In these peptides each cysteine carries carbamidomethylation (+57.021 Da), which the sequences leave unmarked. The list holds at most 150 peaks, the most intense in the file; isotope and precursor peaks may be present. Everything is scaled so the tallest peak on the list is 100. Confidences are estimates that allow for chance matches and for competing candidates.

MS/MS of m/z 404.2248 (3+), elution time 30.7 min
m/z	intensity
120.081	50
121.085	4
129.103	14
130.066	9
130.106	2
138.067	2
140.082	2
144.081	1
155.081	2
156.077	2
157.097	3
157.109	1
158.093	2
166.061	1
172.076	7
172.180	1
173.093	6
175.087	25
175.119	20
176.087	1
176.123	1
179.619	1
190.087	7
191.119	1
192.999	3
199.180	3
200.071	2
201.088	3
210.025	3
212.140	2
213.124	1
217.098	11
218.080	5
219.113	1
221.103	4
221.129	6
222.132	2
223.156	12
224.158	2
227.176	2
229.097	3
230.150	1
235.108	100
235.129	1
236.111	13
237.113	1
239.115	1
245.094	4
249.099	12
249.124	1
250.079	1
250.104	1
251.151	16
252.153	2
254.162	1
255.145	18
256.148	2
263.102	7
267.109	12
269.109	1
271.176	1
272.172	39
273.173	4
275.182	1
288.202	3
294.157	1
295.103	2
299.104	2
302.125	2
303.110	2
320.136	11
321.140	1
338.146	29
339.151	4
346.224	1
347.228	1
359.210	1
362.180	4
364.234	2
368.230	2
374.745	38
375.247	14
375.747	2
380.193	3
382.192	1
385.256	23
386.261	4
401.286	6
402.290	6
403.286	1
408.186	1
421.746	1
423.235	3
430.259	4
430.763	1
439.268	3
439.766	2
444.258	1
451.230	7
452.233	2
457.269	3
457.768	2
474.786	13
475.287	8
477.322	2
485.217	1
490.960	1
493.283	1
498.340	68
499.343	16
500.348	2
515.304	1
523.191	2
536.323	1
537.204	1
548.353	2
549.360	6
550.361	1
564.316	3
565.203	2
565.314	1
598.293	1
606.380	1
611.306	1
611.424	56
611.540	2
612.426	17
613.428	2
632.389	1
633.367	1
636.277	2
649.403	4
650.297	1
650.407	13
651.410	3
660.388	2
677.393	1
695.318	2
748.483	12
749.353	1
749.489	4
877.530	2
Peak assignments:
ion	m/z
a2	235.11
y4	498.34
y5	611.42
imm F	120.08
y2	272.17
y6++	374.75
int. AEH	338.15
y3	385.26
y1	175.12
y2-NH3	255.15
y5 isotope	612.43
y4 isotope	499.34
int. HL	251.15
y6++ isotope	375.25
y8++	474.79
a2 isotope	236.11
int. HL-CO	223.16
y6	748.48
int. EH	267.11
int. EH-H2O	249.10
int. AEH-H2O	320.14
y8++ isotope	475.29
b2	263.10
int. AEHL	451.23
int. AE-CO	173.09
y2 isotope	273.17
y7-H2O++	430.26
int. AEH isotope	339.15
b2-H2O	245.09
y6 isotope	749.49
int. EHL-H2O	362.18
y3 isotope	386.26
imm F isotope	121.09
y7++	439.27
int. LL-CO	199.18
int. EHL	380.19
int. AE	201.09
int. LL	227.18
y1-NH3	158.09
y6++ 2nd isotope	375.75
y7++ isotope	439.77
int. HLL	364.23
int. HLLI	477.32
y5 2nd isotope	613.43
y2-NH3 isotope	256.15
y3-NH3	368.23
int. HL-CO isotope	224.16
y7	877.53
int. AEHL isotope	452.23
y4 2nd isotope	500.35
int. HL isotope	252.15
b6-H2O	695.32
int. FA-CO	191.12
y2-H2O	254.16
int. EH-CO	239.12
int. FA	219.11
y7-H2O++ isotope	430.76
int. EH-H2O isotope	250.10
int. AEH-H2O isotope	321.14
y1-H2O	157.11
int. FAEH	485.22
y1 isotope	176.12
a2 2nd isotope	237.11
Putative peptide: DFAEHLLIPR [0.99]
Modifications: none | Chemical formula: C56H87N15O15 | Calculated mass: 1209.6506 Da | Precursor mass error: +1.6 ppm | Intensity explained: 76% | Backbone bonds with an ion: 8 of 9 | Source protein: Vitamin K-dependent protein Z (PROZ, P22891) | Taxon: Homo sapiens | Stretches of unproven order: D1-F2

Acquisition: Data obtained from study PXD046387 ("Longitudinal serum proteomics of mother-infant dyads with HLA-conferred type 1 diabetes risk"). The sample analysed here came from Homo sapiens. Sample details: material: serum; clinical group: HLA-conferred type 1 diabetes risk; time: time of delivery. The proteins underwent trypsin digestion. Instrument: Q Exactive HF (fragmentation by HCD).